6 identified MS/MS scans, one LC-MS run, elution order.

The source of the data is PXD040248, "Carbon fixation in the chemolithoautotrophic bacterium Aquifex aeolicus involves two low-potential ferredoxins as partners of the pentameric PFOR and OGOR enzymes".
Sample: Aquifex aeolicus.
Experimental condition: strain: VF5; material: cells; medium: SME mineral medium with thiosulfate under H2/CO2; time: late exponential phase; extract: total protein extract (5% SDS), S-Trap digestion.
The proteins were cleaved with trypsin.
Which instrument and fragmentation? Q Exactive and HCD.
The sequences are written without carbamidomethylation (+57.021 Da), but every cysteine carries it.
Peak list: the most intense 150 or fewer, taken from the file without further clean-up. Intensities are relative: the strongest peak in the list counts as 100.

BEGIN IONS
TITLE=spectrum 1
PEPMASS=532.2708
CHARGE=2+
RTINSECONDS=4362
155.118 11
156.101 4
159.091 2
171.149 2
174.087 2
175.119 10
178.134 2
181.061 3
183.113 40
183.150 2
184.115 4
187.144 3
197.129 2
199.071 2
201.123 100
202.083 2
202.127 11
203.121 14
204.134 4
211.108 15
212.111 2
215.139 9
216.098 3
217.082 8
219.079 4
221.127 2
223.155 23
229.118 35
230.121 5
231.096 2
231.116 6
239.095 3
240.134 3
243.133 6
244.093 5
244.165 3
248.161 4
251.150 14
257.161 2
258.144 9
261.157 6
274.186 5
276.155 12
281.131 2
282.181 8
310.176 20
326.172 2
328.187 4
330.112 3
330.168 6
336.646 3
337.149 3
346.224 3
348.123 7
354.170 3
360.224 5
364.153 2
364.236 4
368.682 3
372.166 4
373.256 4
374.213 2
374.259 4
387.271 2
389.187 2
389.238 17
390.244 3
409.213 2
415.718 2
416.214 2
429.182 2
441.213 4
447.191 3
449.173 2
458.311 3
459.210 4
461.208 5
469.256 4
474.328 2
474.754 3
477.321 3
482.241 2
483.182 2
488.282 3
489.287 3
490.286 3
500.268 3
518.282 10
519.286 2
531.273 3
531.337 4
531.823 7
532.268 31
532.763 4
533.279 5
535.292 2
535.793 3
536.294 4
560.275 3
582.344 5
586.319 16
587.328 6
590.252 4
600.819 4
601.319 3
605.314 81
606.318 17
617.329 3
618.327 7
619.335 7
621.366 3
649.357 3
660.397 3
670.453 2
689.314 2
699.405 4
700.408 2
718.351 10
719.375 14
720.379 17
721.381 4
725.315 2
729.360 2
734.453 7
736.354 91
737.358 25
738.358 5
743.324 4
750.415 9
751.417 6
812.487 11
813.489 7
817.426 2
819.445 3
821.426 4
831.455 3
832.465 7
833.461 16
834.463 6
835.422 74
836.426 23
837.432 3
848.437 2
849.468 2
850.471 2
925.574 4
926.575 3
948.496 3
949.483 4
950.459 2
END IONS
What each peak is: y2 +EK 276.155, y3 +L 389.238, y4 +E 518.282, y5 +S 605.314, y6 +M 736.354, y6^2 368.682, y7 +V 835.422, b2 +EV 229.118, b3 +V 328.187, y2-H2O 258.144, y4-H2O 500.268, y6-H2O 718.351, y7-H2O^2 409.213, b2-H2O 211.108, b3-H2O 310.176, b4-H2O 441.213, a2 201.123, precursor^2 532.268, internal-VM-CO 203.121, internal-EL-CO 215.139, internal-MS 219.079, internal-VM 231.116, internal-EL 243.133, internal-MSE-H2O 330.112, internal-SEL 330.168, internal-MSE 348.123, internal-VMSE 447.191, internal-SELE 459.210, internal-MSEL 461.208, a2 13C 202.127, b2-H2O 13C 212.111, b2 13C 230.121, y3 13C 390.244, y4 13C 519.286, y5 13C 606.318, y6 13C 737.358, y6 13C2 738.358, y7 13C 836.426, y7 13C2 837.432
Best hit: EVVMSELEK
Est. probability: 0.99
Chemical formula: C45H78N10O17S
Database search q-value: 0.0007
Looks chimeric with: TDEHIFFR, charge 2, m/z 532.76; its peaks: y1 175.119, b2 217.082, y3 469.256, b4 483.182, y4 582.344, y6 848.437

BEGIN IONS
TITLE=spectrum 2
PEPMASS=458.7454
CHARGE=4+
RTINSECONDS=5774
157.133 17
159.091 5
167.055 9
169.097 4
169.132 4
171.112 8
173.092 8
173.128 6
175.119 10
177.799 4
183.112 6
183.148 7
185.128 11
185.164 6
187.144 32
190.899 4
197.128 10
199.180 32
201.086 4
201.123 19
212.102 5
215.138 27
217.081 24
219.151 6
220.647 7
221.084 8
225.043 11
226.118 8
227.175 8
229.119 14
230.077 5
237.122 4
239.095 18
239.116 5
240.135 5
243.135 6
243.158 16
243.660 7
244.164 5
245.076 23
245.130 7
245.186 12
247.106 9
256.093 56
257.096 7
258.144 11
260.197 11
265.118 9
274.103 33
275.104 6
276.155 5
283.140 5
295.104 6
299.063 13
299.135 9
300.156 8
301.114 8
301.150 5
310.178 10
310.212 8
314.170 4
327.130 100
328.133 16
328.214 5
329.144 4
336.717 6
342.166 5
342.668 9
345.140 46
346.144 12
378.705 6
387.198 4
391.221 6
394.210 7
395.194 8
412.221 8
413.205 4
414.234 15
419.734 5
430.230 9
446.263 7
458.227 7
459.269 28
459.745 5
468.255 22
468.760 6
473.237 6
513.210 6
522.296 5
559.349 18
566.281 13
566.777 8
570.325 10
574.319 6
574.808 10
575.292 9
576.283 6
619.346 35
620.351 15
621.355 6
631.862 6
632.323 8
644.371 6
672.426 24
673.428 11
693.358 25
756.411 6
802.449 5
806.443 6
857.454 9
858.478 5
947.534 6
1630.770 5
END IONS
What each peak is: y2 +EK 276.155, y4 +FV 522.296, y5 +P 619.346, y5^2 310.178, y6 +H 756.411, y6^2 378.705, y7 +T 857.454, y9^2 +EY 575.292, b3 +GKD 301.150, b4 +L 414.234, b6 +VG 570.325, y2-H2O 258.144, y9-H2O^2 566.281, b2-NH3 169.097, b3-H2O 283.140, y9-H2O^2 13C 566.777, y5 13C 620.351, y5 13C2 621.355
Best hit: GKDLVGLEYTHPFVEK
Est. probability: 0.90
Chemical formula: C85H130N20O25
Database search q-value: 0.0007

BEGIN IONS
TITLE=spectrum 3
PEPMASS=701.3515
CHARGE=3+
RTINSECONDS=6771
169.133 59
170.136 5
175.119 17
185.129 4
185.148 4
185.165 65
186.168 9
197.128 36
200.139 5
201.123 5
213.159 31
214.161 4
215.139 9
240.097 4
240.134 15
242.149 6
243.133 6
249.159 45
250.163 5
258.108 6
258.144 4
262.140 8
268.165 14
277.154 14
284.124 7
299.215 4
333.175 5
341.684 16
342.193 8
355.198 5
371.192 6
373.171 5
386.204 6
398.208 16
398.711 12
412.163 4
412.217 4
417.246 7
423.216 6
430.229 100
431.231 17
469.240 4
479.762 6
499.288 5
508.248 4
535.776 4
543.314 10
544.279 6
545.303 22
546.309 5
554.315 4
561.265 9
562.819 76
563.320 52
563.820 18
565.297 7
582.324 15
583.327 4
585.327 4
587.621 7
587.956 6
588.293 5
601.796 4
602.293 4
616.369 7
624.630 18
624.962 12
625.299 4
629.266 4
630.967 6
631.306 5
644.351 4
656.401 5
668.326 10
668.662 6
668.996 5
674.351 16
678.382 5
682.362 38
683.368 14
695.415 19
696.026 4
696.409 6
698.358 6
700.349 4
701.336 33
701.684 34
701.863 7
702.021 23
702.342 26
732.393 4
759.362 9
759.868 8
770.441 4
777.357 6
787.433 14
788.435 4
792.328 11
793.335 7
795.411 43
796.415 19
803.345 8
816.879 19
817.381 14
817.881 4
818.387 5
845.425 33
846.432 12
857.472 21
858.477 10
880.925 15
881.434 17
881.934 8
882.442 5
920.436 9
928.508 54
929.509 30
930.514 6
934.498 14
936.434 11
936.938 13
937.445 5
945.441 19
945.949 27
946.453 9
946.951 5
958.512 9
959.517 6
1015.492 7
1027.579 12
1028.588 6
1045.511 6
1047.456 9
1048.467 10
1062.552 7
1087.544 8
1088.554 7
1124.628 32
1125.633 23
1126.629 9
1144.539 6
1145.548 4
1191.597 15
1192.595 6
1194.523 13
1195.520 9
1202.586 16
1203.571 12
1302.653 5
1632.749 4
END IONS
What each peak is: y1 +R 175.119, y3 +LE 417.246, y4 +Q 545.303, y5 +H 682.362, y5^2 341.684, y6 +Y 845.425, y6^2 423.216, y7 +L 958.512, y7^2 479.762, y8 +E 1087.544, y8^2 544.279, y9 +D 1202.586, y9^2 601.796, y12^2 +DTV 759.362, y13 +D 1632.749, y13^2 816.879, y14^2 +K 880.925, y14^3 587.621, y15^2 +E 945.441, y16^3 +I 668.326, b2 +VI 213.159, b5 +EKD 585.327, b9 1015.492, b9^2 508.248, b10 +E 1144.539, y5-NH3^2 333.175, y15-H2O^2 936.434, a2 185.165, internal-QLE 371.192, internal-EKD 373.171, a2 13C 186.168, b2 13C 214.161, y4 13C 546.309, y14^3 13C 587.956, y14^3 13C2 588.293, y9^2 13C 602.293, y16^3 13C 668.662, y16^3 13C2 668.996, y5 13C 683.368, y12^2 13C 759.868, y13^2 13C 817.381, y13^2 13C2 817.881, y13^2 13C3 818.387, y6 13C 846.432, y14^2 13C 881.434, y14^2 13C2 881.934, y14^2 13C3 882.442, y15-H2O^2 13C 936.938, y15-H2O^2 13C2 937.445, y15^2 13C 945.949, y15^2 13C2 946.453, y15^2 13C3 946.951, y7 13C 959.517, y8 13C 1088.554, b10 13C 1145.548
Best hit: VIEKDDTVDELYHQLER
Est. probability: 0.99
Chemical formula: C91H144N24O33
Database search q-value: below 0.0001

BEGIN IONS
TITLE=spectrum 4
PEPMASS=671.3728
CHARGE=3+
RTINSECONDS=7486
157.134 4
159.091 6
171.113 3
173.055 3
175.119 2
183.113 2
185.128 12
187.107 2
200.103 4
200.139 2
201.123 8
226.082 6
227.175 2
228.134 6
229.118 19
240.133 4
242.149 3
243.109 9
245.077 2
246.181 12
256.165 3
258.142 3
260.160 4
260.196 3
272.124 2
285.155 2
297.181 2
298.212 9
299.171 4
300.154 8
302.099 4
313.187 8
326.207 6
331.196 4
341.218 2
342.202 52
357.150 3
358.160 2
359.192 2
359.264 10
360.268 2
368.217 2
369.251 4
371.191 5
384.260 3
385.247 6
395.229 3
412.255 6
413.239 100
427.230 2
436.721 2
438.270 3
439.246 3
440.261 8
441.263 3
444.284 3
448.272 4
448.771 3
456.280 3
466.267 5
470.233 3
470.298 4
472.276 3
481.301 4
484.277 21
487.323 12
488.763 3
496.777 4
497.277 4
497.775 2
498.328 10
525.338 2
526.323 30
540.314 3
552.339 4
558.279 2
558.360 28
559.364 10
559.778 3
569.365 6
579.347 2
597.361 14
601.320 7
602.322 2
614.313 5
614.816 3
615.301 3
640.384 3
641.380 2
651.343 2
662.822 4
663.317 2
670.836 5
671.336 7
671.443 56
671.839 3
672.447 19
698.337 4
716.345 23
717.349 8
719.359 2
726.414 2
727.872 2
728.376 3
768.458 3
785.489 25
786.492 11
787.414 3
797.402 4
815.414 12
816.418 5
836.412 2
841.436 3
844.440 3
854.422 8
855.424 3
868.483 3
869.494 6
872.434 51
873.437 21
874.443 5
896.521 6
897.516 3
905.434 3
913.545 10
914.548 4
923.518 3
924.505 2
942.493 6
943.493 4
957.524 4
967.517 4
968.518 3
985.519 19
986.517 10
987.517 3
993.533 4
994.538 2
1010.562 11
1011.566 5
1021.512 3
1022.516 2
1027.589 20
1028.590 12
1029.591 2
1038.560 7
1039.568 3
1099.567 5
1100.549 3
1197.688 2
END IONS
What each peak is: y2 +VK 246.181, y3 +L 359.264, y4 +Q 487.323, y5 +A 558.360, y7 +NL 785.489, y8 +Q 913.545, y9 +N 1027.589, y11 +GI 1197.688, b2 +KE 258.142, b3 +T 359.192, b4 +L 472.276, b5 +E 601.320, b6 +D 716.345, b7 +V 815.414, b8 +G 872.434, b8^2 436.721, b9 +I 985.519, b10 +N 1099.567, b11^2 +Q 614.313, b13^2 +NL 727.872, y4-NH3 470.298, y7-NH3 768.458, y8-NH3 896.521, y9-NH3 1010.562, b2-H2O 240.133, b6-H2O 698.337, b7-H2O 797.402, b8-H2O 854.422, b9-H2O 967.517, b12-NH3^2 662.822, b13-NH3^2 719.359, a3 331.196, a4 444.284, a7 787.414, a8 844.440, a9 957.524, internal-DVG 272.124, internal-GIN 285.155, internal-NLA 299.171, internal-LAQ 313.187, internal-QLV 341.218, internal-NQN 357.150, internal-LED 358.160, internal-AQLV 412.255, internal-QNLA 427.230, internal-INQN 470.233, y3 13C 360.268, y5 13C 559.364, b5 13C 602.322, b11^2 13C 614.816, b6 13C 717.349, b13^2 13C 728.376, y7 13C 786.492, b7 13C 816.418, b8-H2O 13C 855.424, b8 13C 873.437, b8 13C2 874.443, y8 13C 914.548, b9-H2O 13C 968.518, b9 13C 986.517, b9 13C2 987.517, y9-NH3 13C 1011.566, y9 13C 1028.590, y9 13C2 1029.591
Best hit: KETLEDVGINQNLAQLVK
Est. probability: 0.99
Chemical formula: C87H150N24O30
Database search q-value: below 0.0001

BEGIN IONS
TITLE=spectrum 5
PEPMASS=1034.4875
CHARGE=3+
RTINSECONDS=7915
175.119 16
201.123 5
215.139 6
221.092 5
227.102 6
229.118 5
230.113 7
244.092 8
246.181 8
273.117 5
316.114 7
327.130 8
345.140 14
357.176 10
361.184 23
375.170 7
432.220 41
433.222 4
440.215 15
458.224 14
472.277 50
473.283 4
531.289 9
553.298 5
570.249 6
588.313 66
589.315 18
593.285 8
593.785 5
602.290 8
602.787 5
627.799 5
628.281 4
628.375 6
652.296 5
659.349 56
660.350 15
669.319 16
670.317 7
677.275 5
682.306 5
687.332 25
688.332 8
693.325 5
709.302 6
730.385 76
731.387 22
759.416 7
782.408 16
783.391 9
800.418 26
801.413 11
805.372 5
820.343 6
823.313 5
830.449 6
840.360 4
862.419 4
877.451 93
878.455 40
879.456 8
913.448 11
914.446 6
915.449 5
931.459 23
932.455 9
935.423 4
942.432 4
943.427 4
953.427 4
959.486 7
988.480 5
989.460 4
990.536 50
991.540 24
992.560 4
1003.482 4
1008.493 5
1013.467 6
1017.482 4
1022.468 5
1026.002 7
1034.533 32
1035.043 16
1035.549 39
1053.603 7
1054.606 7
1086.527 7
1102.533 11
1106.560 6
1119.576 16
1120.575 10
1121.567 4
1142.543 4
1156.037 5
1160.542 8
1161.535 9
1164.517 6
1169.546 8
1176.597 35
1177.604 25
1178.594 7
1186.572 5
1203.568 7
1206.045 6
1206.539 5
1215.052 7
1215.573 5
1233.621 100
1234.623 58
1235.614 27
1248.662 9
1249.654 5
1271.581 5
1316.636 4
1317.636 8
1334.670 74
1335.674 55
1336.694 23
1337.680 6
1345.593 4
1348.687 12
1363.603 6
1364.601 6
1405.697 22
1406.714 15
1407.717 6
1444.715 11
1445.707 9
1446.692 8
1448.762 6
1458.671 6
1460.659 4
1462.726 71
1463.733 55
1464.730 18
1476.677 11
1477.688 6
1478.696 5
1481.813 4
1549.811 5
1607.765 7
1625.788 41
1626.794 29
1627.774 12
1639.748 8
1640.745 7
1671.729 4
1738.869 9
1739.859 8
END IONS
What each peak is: y1 +R 175.119, y3 +GE 361.184, y4 +A 432.220, y5 +V 531.289, y6 +G 588.313, y7 +A 659.349, y8 +A 730.385, y9 +F 877.451, y10 +L 990.536, y11 +E 1119.576, y12 +G 1176.597, y13 +G 1233.621, y14 +T 1334.670, y15 +A 1405.697, y16 +G 1462.726, y17 +Y 1625.788, y18 +L 1738.869, b6 687.332, b7 +I 800.418, b8 +M 931.459, b9 +G 988.480, b10 +N 1102.533, b11 +T 1203.568, b11^2 602.290, b12 +C 1363.603, b12^2 682.306, b13 +L 1476.677, b14 +Y 1639.748, y8-NH3^2 357.176, y14-NH3 1317.636, y16-H2O 1444.715, y17-H2O 1607.765, y23-H2O^2 1142.543, b5-H2O 570.249, b6-H2O 669.319, b7-H2O 782.408, b7-NH3 783.391, b8-H2O 913.448, b11-H2O^2 593.285, b12-H2O 1345.593, b13-H2O 1458.671, internal-YG 221.092, internal-GAT 230.113, internal-GGE 244.092, internal-GNT 273.117, internal-TGGE 345.140, internal-TCL 375.170, y4 13C 433.222, y6 13C 589.315, b11-H2O^2 13C 593.785, b11^2 13C 602.787, y7 13C 660.350, b6-H2O 13C 670.317, b6 13C 688.332, y8 13C 731.387, y9 13C 878.455, y9 13C2 879.456, b8-H2O 13C 914.446, b8-H2O 13C2 915.449, b8 13C 932.455, y10 13C 991.540, y11 13C 1120.575, y12 13C 1177.604, y13 13C 1234.623, y14 13C 1335.674, b12 13C 1364.601, y16-H2O 13C 1445.707, y16 13C 1463.733, y16 13C2 1464.730, b13 13C 1477.688, b13 13C2 1478.696, y17 13C 1626.794, b14 13C 1640.745, y18 13C 1739.859
Best hit: ETDKNVIMGNTCLYGATGGELFAAGVAGER
Est. probability: 0.90
Chemical formula: C131H209N37O46S2
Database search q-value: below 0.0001

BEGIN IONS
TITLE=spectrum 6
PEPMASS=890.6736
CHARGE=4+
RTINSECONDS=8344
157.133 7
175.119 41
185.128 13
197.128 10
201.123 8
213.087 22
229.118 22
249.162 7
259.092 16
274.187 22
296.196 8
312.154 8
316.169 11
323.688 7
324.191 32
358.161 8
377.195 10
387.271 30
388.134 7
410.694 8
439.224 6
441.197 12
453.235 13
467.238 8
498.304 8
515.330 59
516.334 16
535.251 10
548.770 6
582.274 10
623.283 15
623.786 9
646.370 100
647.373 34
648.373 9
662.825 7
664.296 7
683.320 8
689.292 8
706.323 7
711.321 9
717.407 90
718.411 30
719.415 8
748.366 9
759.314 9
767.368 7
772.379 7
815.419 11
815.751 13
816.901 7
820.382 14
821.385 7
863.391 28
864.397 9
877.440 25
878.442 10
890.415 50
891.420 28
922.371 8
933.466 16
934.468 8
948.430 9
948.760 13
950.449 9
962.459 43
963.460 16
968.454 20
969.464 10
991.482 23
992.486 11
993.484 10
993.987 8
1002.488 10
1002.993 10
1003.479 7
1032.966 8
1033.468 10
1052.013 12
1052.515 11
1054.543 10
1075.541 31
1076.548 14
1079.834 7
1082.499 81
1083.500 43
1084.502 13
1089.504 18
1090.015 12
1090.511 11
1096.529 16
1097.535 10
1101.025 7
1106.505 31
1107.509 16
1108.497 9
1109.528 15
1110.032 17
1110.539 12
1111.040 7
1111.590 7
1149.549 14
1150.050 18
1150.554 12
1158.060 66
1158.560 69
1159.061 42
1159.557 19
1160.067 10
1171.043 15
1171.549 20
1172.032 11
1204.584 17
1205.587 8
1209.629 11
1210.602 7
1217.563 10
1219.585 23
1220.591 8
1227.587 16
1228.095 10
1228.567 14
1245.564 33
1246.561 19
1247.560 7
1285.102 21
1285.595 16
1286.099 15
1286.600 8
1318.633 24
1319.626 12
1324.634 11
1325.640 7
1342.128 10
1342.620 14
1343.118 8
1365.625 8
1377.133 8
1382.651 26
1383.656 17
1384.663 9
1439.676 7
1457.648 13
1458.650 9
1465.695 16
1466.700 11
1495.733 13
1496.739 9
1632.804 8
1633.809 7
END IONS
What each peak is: y1 +R 175.119, y2 +V 274.187, y3 +L 387.271, y4 +Q 515.330, y5 +M 646.370, y5^2 323.688, y6 +A 717.407, y7 +C 877.440, y7^2 439.224, y8 +N 991.482, y9 +D 1106.505, y10 +I 1219.585, y11 +Y 1382.651, y12 +L 1495.733, y12^2 748.366, y13 +H 1632.804, y13^2 816.901, y16^2 +ELE 1002.488, y17^2 +V 1052.013, y18^2 +D 1109.528, y19^2 +P 1158.060, y19^3 772.379, y23^3 950.449, b3 +(-17.03)-QIV 324.191, b4 +E 453.235, b5 +E 582.274, b6 +E 711.321, b8 +KE 968.454, b9 +N 1082.499, b10 +Y 1245.564, b10^2 623.283, b12 +PD 1457.648, b17^2 1032.966, b18^2 +L 1089.504, b19^2 +Y 1171.043, b20^2 +I 1227.587, b21^2 +D 1285.102, b22^2 +N 1342.128, b23^3 +C 948.430, y4-NH3 498.304, y11-NH3 1365.625, y11-NH3^2 683.320, y18-NH3^2 1101.025, y19-NH3^2 1149.549, a2 197.128, a3 296.196, a10 1217.563, internal-VE-CO 201.123, internal-PD 213.087, internal-VE 229.118, internal-EE 259.092, internal-PDV 312.154, internal-VEE 358.161, internal-EEE 388.134, internal-PDVE 441.197, internal-KENY 535.251, y4 13C 516.334, b10^2 13C 623.786, y5 13C 647.373, y5 13C2 648.373, y6 13C 718.411, y6 13C2 719.415, y7 13C 878.442, b23^3 13C 948.760, b8 13C 969.464, y8 13C 992.486, y8 13C2 993.484, y16^2 13C 1002.993, b17^2 13C 1033.468, y17^2 13C 1052.515, b9 13C 1083.500, b9 13C2 1084.502, b18^2 13C 1090.015, b18^2 13C2 1090.511, y9 13C 1107.509, y18^2 13C 1110.032, y18^2 13C2 1110.539, y18^2 13C3 1111.040, y19-NH3^2 13C 1150.050, y19-NH3^2 13C2 1150.554, y19^2 13C 1158.560, y19^2 13C2 1159.061, y19^2 13C3 1159.557, b19^2 13C 1171.549, y10 13C 1220.591, b20^2 13C 1228.095, b10 13C 1246.561, b10 13C2 1247.560, b21^2 13C 1285.595, b21^2 13C2 1286.099, b21^2 13C3 1286.600, b22^2 13C 1342.620, b22^2 13C2 1343.118, y11 13C 1383.656, y11 13C2 1384.663, b12 13C 1458.650, y12 13C 1496.739, y13 13C 1633.809
Best hit: (-17.03)-QIVEEEKENYPDVELEHLYIDNCAMQLVR
Est. probability: 0.99
Chemical formula: C155H239N39O53S2
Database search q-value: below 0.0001
Looks chimeric with: ALMFNEIVDEEIAMR, charge 2, m/z 890.93; its peaks: b2 185.128, b3 316.169, y3 377.195, b6 706.323, y7 863.391, y8 962.459, y9 1075.541, y10 1204.584, y11 1318.633, y12 1465.695